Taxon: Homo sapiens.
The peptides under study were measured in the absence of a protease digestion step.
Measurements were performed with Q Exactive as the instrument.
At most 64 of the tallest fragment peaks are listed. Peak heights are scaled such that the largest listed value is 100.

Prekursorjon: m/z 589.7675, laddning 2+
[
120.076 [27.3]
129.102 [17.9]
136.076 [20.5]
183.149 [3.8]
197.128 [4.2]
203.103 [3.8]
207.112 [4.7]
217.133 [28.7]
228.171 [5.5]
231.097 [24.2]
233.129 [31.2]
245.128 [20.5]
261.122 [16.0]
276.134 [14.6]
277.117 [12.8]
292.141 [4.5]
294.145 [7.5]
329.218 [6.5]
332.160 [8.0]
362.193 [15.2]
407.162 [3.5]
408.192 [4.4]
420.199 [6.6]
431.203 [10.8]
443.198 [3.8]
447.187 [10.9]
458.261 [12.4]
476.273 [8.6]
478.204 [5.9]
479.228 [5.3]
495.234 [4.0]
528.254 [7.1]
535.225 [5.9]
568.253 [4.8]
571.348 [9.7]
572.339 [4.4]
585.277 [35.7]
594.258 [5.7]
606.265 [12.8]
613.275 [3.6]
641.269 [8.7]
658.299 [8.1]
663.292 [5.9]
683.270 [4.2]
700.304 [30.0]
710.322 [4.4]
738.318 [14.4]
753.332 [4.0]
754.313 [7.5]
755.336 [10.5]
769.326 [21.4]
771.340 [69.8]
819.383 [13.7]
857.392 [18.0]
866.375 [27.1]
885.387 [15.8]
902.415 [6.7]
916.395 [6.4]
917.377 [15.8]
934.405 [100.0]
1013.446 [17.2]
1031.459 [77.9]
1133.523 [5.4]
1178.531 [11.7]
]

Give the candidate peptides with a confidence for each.
FPYADGPHQF - confident, 99%

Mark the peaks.
- Imm-Y, 136.076
- a2, 217.133
- internal PY-CO, 233.129
- b2, 245.128
- internal PY, 261.122
- y2-H2O, 276.134
- y2-NH3, 277.117
- internal GPH, 292.141
- y2, 294.145
- internal PYA, 332.160
- b3, 408.192
- internal GPHQ, 420.199
- y3, 431.203
- b8^2+, 443.198
- internal PYAD, 447.187
- b4, 479.228
- y4, 528.254
- y5-NH3, 568.253
- y5, 585.277
- b5, 594.258
- y6, 700.304
- y7-H2O, 753.332
- y7-NH3, 754.313
- y7, 771.340
- a8, 857.392
- b8, 885.387
- y8-H2O, 916.395
- y8-NH3, 917.377
- y8, 934.405
- b9, 1013.446
- y9, 1031.459
- precursor, 1178.531

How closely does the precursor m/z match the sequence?
Expected m/z 589.7669; deviation +1.0 ppm.

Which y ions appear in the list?
y2, y3, y4, y5, y6, y7, y8 and y9.